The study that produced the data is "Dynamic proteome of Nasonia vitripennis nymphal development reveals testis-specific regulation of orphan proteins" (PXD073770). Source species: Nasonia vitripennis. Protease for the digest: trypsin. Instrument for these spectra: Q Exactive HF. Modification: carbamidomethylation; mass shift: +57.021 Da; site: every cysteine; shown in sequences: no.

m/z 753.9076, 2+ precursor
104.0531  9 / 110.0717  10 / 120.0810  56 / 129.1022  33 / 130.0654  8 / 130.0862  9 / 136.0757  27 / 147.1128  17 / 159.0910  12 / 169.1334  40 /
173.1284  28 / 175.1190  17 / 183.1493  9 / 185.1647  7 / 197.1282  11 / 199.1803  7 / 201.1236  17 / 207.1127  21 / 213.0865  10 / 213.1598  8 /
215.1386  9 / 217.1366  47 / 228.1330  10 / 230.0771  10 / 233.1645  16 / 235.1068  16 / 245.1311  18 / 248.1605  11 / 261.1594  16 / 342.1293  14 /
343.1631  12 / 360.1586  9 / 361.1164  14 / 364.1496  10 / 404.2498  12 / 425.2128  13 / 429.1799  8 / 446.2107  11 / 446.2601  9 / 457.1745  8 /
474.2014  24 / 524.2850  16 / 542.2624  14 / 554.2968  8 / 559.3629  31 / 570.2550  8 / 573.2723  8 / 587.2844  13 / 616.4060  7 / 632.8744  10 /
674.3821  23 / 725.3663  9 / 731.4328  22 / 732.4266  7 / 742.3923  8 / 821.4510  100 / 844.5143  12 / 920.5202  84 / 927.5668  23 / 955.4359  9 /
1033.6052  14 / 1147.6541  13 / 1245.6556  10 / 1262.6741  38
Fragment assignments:
821.4510,y7
920.5202,y8
120.0810,immonium F
217.1366,a2
1262.6741,y11
173.1284,int. LS-CO
474.2014,b4
674.3821,y6
245.1311,b2
201.1236,int. LS
175.1190,y1
361.1164,int. MDN
1033.6052,y9
1147.6541,y10
587.2844,b5
343.1631,int. DNL
1245.6556,y11-NH3
228.1330,int. NL
230.0771,int. DN
104.0531,immonium M
360.1586,b3
213.1598,int. LV
457.1745,b4-NH3
570.2550,b5-NH3
185.1647,int. LV-CO
Likeliest peptide: IMDNLVFDLSLAR - 90%
Backbone bonds with an ion: 7 of 12
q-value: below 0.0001
From protein: histidine--tRNA ligase (100121501, A0A7M7Q843)
Location: 425-437
Organism: Nasonia vitripennis
Residues the ladder does not order: I1-M2, D8-A12